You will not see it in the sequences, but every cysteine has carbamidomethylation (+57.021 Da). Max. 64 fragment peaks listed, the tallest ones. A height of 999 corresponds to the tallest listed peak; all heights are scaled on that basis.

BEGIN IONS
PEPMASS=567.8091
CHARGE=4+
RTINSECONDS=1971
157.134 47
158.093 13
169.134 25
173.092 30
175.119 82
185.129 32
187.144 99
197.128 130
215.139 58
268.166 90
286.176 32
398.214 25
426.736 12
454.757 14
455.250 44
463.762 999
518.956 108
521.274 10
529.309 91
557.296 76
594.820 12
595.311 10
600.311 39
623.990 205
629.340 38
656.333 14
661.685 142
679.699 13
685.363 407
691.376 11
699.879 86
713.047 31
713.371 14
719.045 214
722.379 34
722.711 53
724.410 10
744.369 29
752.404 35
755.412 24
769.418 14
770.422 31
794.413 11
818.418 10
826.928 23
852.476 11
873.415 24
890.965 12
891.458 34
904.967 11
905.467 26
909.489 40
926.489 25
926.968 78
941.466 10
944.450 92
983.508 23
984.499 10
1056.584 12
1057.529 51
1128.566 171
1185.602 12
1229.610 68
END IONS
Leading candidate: LTALAEDRPLFDGPSRPSVAR (prob. 99%)
Modifications: none; Theoretical neutral mass: 2267.2022 Da; Backbone bonds with an ion: 12 of 20; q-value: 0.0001; Taxon: Homo sapiens; Measured neutral mass: 2267.207 Da
Marked peaks: 157.134: int(AL-CO) | 158.093: y1-NH3 | 173.092: int(TA) | 175.119: y1 | 185.129: int(AL) | 187.144: a2 | 197.128: b2-H2O | 215.139: b2 | 268.166: b3-H2O | 286.176: b3 | 398.214: int(GPSR) | 426.736: b8-H2O^2 | 454.757: y9-H2O^2 | 455.250: y9-NH3^2 | 463.762: y9^2 | 518.956: y14^3 | 521.274: y10^2 | 529.309: y5 | 557.296: y15^3 | 600.311: y16^3 | 623.990: y17^3 | 661.685: y18^3 | 685.363: y19^3 | 699.879: y13^2 | 719.045: y20^3 | 755.412: y7-NH3 | 769.418: y14-NH3^2 | 826.928: y15-NH3^2 | 852.476: y8-NH3 | 890.965: y16-H2O^2 | 891.458: y16-NH3^2 | 909.489: y9-NH3 | 926.968: y17-NH3^2 | 983.508: y18-NH3^2

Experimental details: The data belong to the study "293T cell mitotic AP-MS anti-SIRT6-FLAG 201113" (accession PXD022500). Sample source (organism): Homo sapiens. Cleaved with trypsin. Instrument used: Q Exactive HF. Fragmentation used: HCD.